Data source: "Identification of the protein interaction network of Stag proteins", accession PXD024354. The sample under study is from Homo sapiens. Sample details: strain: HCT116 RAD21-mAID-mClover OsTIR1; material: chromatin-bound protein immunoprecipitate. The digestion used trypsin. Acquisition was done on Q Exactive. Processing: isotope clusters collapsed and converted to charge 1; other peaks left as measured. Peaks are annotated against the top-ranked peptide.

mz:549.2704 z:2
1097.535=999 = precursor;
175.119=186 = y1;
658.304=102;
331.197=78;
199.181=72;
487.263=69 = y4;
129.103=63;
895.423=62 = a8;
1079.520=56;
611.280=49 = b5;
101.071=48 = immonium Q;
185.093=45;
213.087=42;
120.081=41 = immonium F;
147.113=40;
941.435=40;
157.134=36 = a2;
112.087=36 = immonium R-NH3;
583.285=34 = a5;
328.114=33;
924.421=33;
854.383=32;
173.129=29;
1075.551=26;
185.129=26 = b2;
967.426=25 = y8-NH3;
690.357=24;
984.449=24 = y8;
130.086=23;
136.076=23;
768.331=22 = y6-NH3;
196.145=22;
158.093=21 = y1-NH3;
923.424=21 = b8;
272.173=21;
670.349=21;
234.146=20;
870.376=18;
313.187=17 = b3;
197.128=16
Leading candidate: LAQFEPSQR and a sodium ion in place of a proton (+21.982 Da), position not fixed by the fragments
Estimated confidence: good
Precursor neutral mass: 1096.526 Da